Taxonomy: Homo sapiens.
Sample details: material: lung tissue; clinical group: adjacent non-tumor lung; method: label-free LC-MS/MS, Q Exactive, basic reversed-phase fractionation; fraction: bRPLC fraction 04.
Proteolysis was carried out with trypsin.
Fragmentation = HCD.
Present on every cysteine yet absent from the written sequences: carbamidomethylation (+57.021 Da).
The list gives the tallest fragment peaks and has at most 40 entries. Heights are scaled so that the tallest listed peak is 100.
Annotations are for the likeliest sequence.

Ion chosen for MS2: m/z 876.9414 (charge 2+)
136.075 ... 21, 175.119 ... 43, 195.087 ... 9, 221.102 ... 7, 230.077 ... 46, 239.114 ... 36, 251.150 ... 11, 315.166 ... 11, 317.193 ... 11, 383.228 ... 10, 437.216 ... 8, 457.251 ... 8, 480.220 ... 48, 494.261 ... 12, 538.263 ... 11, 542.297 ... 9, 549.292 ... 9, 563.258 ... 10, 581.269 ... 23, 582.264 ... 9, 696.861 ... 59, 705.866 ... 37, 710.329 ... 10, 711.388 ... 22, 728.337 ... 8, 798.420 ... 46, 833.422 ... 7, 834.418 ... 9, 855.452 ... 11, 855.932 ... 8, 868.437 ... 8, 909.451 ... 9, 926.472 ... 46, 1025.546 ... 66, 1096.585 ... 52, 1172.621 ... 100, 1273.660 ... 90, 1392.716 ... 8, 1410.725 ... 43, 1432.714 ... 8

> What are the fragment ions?
y1 +R (175.119), y3 +AA (317.193), y7 (711.388), y8 +S (798.420), y9 +Q (926.472), y10 +V (1025.546), y11 +F (1172.621), y12 +T (1273.660), y13 +H (1410.725), y13^2 (705.866), b2 +(+43.01)-N(+0.98)A (230.077), b4 +IH (480.220), b5 +T (581.269), b6 +F (728.337), y9-NH3 (909.451), y13-H2O (1392.716), y13-H2O^2 (696.861), b5-H2O (563.258), b6-H2O (710.329), a3 (315.166), parent-NH3^2 (868.437), int(HT-H2O) (221.102), int(HT) (239.114), int(IH) (251.150)

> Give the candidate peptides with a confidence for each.
(+43.01)-N(+0.98)AIHTFVQSGSHLAAR
Match probability: 0.99

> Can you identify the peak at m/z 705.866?
Identity of m/z 705.866: y13^2 - the last 13 residues (HTFVQSGSHLAAR), charge 2+.

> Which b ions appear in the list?
b2, b4, b5 and b6.